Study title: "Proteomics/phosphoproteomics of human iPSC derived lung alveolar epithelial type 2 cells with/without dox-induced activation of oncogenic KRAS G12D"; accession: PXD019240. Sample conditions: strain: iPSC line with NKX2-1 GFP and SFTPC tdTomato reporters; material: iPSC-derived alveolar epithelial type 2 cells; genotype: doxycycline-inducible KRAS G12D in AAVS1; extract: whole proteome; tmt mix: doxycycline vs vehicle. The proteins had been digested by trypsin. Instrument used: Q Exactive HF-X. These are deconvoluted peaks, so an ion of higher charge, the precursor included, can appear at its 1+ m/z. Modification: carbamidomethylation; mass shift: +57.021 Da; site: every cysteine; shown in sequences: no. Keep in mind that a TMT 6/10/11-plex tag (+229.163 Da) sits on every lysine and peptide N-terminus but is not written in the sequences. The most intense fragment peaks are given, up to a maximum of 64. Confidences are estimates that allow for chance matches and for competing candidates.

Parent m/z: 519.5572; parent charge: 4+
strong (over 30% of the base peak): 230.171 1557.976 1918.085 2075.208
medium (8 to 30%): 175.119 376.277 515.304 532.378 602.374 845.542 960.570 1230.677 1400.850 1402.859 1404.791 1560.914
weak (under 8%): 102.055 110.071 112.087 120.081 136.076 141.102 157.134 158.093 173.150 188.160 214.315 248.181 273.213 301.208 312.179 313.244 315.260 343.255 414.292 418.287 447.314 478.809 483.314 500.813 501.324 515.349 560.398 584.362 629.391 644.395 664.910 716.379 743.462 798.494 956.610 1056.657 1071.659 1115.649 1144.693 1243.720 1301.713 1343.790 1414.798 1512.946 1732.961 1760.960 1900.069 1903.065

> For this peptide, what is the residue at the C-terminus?
R = arginine.

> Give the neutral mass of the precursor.
Neutral mass = 4 × (m/z − 1.00728) = 2074.200 Da.

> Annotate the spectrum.
- 230.171: whole tag
- 2075.208: parent
- 532.378: y2
- 845.542: y5
- 1560.914: y10
- 1230.677: b8
- 175.119: y1
- 515.304: b3
- 960.570: y6
- 644.395: y3-NH3
- 1732.961: y12
- 1301.713: b9
- 515.349: y2-NH3
- 315.260: a1
- 1115.649: b7
- 343.255: b1
- 1414.798: b10
- 500.813: b6++
- 112.087: imm(R-NH3)
- 158.093: y1-NH3
- 102.055: imm(E)

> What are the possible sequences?
IGN(deam)AKGDDALEKR (almost certain, 98%)